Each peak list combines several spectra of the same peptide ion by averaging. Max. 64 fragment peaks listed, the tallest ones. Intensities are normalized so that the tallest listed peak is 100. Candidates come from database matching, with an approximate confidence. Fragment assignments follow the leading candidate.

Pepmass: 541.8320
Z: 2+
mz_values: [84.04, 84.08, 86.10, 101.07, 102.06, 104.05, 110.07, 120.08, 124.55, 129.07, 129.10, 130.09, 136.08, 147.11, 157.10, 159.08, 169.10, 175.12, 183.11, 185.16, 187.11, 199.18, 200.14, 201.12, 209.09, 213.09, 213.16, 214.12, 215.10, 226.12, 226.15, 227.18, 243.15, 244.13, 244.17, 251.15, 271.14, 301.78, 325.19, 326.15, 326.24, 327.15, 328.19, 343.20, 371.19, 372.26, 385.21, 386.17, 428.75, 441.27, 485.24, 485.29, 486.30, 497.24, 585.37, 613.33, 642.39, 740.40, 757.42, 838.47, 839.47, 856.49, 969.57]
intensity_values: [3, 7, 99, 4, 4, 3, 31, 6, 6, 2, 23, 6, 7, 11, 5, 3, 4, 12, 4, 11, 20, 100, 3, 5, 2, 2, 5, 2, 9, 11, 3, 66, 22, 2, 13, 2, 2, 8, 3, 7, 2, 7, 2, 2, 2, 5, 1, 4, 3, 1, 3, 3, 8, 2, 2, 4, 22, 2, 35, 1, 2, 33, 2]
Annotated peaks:
* 147.11 = y1 +K
* 244.17 = y2 +P
* 372.26 = y3 +K
* 486.30 = y4 +N
* 585.37 = y5 +V
* 642.39 = y6 +G
* 757.42 = y7 +D
* 856.49 = y8 +V
* 428.75 = y8^2
* 969.57 = y9 +L
* 485.29 = y9^2
* 227.18 = b2 +LL
* 326.24 = b3 +V
* 441.27 = b4 +D
* 129.10 = y1-H2O
* 130.09 = y1-NH3
* 226.15 = y2-H2O
* 740.40 = y7-NH3
* 838.47 = y8-H2O
* 199.18 = a2
* 157.10 = GV internal
* 185.16 = LV-CO internal
* 187.11 = VD-CO internal
* 213.16 = LV internal
* 214.12 = VN internal
* 215.10 = VD internal
* 243.15 = NK internal
* 271.14 = GVN internal
* 328.19 = LVD internal
* 371.19 = VDGV internal
* 385.21 = LVDG internal
* 386.17 = DGVN internal
* 84.08 = immonium K-NH3
* 86.10 = immonium L/I
Call: LLVDGVNKPK
Confidence: confident
Competing matches: none in contention
Modifications: none
Chemical formula: C49H87N13O14
Explained intensity: 78%
Order taken from the database: none

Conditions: Taxon: Escherichia coli. Fragmentation technique: HCD.